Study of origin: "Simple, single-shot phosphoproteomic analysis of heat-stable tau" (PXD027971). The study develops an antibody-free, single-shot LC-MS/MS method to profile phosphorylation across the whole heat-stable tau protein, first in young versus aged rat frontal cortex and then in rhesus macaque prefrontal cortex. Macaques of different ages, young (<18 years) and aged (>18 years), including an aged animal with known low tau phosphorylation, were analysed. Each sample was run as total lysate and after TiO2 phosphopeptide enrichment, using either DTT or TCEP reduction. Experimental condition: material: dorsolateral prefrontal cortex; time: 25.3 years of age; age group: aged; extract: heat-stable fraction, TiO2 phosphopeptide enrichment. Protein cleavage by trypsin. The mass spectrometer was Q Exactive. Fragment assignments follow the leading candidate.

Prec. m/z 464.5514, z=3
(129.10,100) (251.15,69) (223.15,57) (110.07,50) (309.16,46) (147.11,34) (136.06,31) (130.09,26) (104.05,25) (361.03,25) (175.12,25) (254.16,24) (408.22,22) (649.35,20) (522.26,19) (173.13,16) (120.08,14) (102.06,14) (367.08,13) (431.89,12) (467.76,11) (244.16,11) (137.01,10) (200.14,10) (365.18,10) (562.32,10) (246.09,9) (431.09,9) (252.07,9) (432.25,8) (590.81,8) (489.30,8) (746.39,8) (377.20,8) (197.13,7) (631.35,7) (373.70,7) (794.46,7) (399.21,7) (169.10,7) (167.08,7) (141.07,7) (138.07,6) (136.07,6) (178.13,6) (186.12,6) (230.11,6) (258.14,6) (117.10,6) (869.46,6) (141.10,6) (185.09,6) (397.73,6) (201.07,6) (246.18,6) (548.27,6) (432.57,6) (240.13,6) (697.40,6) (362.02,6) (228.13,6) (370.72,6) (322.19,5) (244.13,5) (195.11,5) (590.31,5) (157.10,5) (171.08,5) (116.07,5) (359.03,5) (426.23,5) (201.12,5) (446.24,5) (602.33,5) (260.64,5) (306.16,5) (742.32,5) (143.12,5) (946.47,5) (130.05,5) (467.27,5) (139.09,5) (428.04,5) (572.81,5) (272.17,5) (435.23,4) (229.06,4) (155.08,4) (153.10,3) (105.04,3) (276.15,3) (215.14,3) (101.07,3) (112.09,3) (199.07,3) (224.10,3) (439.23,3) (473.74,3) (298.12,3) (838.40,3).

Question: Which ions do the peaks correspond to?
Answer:
| m/z | ion |
|---|---|
| 129.10 | y1-H2O |
| 251.15 | b2 |
| 223.15 | a2 |
| 110.07 | imm(H) |
| 147.11 | y1 |
| 130.09 | y1-NH3 |
| 104.05 | imm(M) |
| 408.22 | y8-H3PO4++ |
| 649.35 | y6 |
| 522.26 | y10-H3PO4++ |
| 102.06 | imm(E) |
| 431.89 | precursor-H3PO4+++ |
| 562.32 | y5 |
| 746.39 | y7 |
| 377.20 | y3 |
| 373.70 | y7++ |
| 258.14 | y2-H2O |
| 548.27 | b5-H3PO4 |
| 946.47 | y9-H3PO4 |
| 276.15 | y2 |
| 473.74 | y9-H3PO4++ |

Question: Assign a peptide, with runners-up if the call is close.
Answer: HLPMS[Phospho]PSGKTEK
Probability correct: 99%

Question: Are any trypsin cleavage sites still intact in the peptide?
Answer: The sequence shows 1: after K9.

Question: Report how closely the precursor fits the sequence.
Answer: Referenced to the computed m/z of 464.5511, the error is +0.6 ppm.